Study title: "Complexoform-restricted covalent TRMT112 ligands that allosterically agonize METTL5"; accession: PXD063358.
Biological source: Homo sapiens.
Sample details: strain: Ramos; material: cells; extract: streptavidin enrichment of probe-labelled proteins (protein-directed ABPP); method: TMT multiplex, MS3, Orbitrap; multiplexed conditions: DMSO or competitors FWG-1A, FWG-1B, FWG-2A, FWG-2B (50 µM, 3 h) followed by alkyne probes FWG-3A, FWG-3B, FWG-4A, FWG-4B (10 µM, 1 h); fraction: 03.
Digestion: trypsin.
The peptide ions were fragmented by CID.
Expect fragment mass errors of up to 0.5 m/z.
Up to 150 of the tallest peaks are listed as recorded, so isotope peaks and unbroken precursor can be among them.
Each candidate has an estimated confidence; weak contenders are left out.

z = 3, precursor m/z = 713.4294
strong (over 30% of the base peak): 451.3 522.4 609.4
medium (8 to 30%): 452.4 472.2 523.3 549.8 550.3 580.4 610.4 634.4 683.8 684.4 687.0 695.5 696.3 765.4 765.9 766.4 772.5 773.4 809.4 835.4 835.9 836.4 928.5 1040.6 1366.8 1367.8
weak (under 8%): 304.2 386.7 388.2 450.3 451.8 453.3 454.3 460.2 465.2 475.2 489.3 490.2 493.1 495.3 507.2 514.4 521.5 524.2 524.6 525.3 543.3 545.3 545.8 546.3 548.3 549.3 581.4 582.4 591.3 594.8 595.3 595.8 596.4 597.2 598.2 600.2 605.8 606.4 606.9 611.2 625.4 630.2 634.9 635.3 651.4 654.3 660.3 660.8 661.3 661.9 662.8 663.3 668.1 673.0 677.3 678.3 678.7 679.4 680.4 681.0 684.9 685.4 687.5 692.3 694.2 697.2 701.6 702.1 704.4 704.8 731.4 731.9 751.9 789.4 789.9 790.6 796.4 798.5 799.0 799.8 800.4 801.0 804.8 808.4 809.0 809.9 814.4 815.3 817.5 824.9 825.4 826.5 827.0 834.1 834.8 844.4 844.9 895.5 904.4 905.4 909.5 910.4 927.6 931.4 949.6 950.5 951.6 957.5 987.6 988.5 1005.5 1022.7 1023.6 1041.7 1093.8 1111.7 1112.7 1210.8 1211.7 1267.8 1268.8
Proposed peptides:
1) VTATVAGLTLLAVGVYSAK(tmtpro) | very strong, 99%
Mods: a TMTpro tag on K19
Chemical formula: C92[13C]7H169N21[15N]2O28
Mass error: -0.9 ppm
Intensity explained: 47%
Cleavages seen: 13 of 18
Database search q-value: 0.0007
Measured neutral mass: 2137.266 Da
Fragment matches: 451.3 = y1; 472.2 = b5; 522.4 = y2; 523.3 = y2 M+1; 543.3 = b6; 549.8 = y8²⁺; 600.2 = b7; 609.4 = y3; 610.4 = y3 M+1; 634.4 = b14²⁺; 684.4 = b15²⁺; 695.5 = b8-H2O; 765.9 = b16²⁺; 772.5 = y4; 773.4 = y4 M+1; 809.4 = b17²⁺; 814.4 = b9; 815.3 = b9 M+1; 835.4 = b18-H2O²⁺; 927.6 = b10; 928.5 = y6; 1040.6 = b11; 1041.7 = b11 M+1; 1111.7 = b12; 1112.7 = b12 M+1; 1210.8 = b13; 1211.7 = y9; 1267.8 = b14; 1366.8 = b15; 1367.8 = b15 M+1